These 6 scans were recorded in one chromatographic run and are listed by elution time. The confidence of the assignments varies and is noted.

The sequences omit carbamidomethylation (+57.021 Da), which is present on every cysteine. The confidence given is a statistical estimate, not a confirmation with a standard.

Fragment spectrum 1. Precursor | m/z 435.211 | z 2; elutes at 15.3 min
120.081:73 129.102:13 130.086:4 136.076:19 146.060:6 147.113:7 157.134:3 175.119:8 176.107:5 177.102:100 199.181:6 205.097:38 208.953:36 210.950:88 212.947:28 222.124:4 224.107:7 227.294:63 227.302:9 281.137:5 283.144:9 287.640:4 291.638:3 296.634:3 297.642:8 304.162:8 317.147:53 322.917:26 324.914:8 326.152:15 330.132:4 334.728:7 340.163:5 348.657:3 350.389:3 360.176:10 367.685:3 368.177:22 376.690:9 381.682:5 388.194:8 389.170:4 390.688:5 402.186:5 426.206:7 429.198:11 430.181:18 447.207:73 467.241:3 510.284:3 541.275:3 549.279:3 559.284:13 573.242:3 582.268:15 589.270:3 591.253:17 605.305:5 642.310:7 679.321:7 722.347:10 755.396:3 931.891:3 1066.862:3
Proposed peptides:
1. FYRDPTA, strong
Specificity: one end was not made by the enzyme
Residues the ladder does not order: none
Identified fragments: [(120.081, "imm(F)"), (136.076, "imm(Y)"), (283.144, "a2"), (291.638, "b4^2"), (340.163, "b5^2"), (381.682, "b6-H2O^2"), (390.688, "b6^2"), (426.206, "parent-H2O^2"), (467.241, "b3"), (541.275, "y5-H2O"), (559.284, "y5"), (582.268, "b4"), (679.321, "b5"), (722.347, "y6")]

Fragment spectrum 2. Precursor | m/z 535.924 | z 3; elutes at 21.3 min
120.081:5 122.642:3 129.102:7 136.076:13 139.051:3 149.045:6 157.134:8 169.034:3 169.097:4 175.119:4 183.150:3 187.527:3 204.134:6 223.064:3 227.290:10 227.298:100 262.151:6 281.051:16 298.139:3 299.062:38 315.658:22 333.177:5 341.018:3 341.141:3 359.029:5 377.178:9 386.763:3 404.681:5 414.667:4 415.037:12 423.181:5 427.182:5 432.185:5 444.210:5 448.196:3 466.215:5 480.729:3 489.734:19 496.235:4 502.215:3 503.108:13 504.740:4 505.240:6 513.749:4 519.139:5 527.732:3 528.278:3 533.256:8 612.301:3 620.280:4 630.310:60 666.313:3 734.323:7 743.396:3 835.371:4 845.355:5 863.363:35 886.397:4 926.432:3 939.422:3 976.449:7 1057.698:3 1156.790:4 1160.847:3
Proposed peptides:
1. ERW(kyn)GSNELPAEEGK, strong
Residues the ladder does not order: E1-S5, P9-E11, G13-K14
Identified fragments: [(129.102, "y1-H2O"), (204.134, "y2"), (298.139, "internal PAE"), (315.658, "y6^2"), (333.177, "y3"), (423.181, "b7-H2O^2"), (427.182, "internal PAEE"), (432.185, "b7^2"), (444.210, "y4-H2O"), (612.301, "y6-H2O"), (620.280, "b5"), (630.310, "y6"), (734.323, "b6"), (743.396, "y7"), (835.371, "a7"), (845.355, "b7-H2O"), (863.363, "b7"), (976.449, "b8")]

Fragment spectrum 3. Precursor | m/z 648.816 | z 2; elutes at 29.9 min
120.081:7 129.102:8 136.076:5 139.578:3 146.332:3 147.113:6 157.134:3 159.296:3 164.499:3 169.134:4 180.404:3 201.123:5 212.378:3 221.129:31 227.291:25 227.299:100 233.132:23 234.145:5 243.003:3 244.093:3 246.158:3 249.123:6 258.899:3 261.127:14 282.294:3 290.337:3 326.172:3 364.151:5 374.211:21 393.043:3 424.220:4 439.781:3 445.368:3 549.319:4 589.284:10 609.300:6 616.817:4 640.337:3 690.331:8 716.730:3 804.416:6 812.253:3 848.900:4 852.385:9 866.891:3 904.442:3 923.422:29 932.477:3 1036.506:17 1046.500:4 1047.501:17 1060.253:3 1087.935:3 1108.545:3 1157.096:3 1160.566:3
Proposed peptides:
1. M(ox)LLADQGQSW(kyn)K, strong
Residues the ladder does not order: M1-L2, D5-Q6, G7-Q8, S9-W10
Identified fragments: [(129.102, "y1-H2O"), (147.113, "y1"), (233.132, "a2"), (261.127, "b2"), (374.211, "b3"), (424.220, "y3"), (609.300, "y5"), (616.817, "parent-CH4SO^2"), (852.385, "y7"), (923.422, "y8"), (1036.506, "y9")]

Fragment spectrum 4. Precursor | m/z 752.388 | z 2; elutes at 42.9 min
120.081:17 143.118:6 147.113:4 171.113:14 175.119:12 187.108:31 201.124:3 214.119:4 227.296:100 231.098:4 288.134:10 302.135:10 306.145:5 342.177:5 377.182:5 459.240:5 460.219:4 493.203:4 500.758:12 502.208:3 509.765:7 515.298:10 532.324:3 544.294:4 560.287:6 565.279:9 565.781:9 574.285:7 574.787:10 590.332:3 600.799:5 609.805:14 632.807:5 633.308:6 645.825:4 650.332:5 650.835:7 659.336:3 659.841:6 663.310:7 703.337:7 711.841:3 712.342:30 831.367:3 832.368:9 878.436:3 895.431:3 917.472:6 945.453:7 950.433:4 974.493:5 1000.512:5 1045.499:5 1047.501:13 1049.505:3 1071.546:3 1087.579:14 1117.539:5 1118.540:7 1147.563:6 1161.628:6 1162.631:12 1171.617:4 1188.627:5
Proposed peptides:
1. VAPEEHPTLLTEAP, moderate
Identified fragments: [(143.118, "a2"), (171.113, "b2"), (187.108, "y2"), (544.294, "b10^2"), (609.805, "y11-H2O^2"), (650.332, "b12-H2O^2"), (650.835, "b12-H2O^2 isotope"), (659.336, "b12^2"), (663.310, "b6"), (974.493, "b9"), (1087.579, "b10"), (1188.627, "b11")]

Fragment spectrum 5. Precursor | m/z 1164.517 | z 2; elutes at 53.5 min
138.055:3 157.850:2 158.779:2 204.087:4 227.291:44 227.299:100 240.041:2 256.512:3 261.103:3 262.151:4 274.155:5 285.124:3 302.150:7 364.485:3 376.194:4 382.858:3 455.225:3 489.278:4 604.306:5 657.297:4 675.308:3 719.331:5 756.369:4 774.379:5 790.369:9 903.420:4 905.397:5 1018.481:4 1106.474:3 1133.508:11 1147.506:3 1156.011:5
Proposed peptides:
1. VW(ox)TSGQVEEYDLDADDINSR, moderate
Identified fragments: [(262.151, "y2"), (274.155, "a2"), (302.150, "b2"), (376.194, "y3"), (489.278, "y4"), (604.306, "y5"), (657.297, "b6-H2O"), (675.308, "b6"), (719.331, "y6"), (756.369, "b7-H2O"), (774.379, "b7"), (790.369, "y7"), (903.420, "b8"), (905.397, "y8"), (1018.481, "y9"), (1106.474, "y19-NH3^2"), (1133.508, "y10"), (1156.011, "parent-NH3^2")]

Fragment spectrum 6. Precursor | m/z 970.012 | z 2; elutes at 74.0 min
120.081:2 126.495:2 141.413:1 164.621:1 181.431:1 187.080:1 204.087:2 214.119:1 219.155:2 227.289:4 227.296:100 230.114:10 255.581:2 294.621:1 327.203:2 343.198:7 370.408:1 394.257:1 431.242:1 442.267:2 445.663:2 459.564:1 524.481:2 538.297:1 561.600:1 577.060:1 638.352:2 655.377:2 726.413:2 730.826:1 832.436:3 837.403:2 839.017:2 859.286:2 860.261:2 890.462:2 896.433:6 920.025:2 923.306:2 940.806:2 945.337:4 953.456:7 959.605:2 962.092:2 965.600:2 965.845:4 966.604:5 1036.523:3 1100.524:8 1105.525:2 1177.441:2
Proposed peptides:
1. TQLVNVAIFGPPW(kyn)M(ox)AFK, very weak
Identified fragments: [(120.081, "imm(F)"), (230.114, "b2"), (327.203, "internal LVN"), (343.198, "b3"), (442.267, "b4"), (538.297, "b5-H2O"), (638.352, "b6-NH3"), (655.377, "b6"), (726.413, "b7"), (832.436, "y7-CH4SO"), (896.433, "y7"), (953.456, "y8"), (1036.523, "y9-CH4SO"), (1100.524, "y9")]

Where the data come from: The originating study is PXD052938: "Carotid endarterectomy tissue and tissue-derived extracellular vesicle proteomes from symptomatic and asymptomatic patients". The material is from Homo sapiens. The digesting enzyme was trypsin. Instrument: Orbitrap Exploris 480; fragmentation: HCD.